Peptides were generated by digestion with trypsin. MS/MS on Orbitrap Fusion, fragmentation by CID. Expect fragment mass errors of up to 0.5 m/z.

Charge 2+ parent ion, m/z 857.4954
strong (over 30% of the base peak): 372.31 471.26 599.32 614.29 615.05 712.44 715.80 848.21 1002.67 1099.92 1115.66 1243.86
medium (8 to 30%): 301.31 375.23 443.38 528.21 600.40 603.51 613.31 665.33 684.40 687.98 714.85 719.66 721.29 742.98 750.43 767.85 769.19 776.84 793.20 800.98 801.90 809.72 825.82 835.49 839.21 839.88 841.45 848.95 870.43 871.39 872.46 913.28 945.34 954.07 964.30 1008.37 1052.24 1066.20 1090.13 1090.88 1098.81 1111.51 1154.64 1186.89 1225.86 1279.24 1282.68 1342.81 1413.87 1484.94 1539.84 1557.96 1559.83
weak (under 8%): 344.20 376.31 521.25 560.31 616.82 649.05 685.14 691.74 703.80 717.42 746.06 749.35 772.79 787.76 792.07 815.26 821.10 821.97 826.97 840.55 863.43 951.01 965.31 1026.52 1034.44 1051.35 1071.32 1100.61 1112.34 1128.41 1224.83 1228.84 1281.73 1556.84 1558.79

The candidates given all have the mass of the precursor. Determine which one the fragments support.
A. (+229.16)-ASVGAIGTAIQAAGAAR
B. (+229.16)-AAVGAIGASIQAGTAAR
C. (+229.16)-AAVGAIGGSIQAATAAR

(+229.16)-AAVGAIGGSIQAATAAR, candidate C.

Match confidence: confident, 99%
Peak assignments: 301.31 b1, 344.20 a2, 372.31 b2, 443.38 a3, 471.26 b3, 528.21 b4, 560.31 y6, 599.32 b5, 600.40 b5 iso1, 684.40 a6, 712.44 b6, 848.21 precursor-H2O^2, 870.43 y9-H2O, 945.34 y10, 1002.67 y11, 1026.52 b10, 1115.66 y12, 1154.64 b11, 1186.89 y13, 1225.86 b12, 1243.86 y14, 1342.81 y15, 1413.87 y16, 1539.84 b16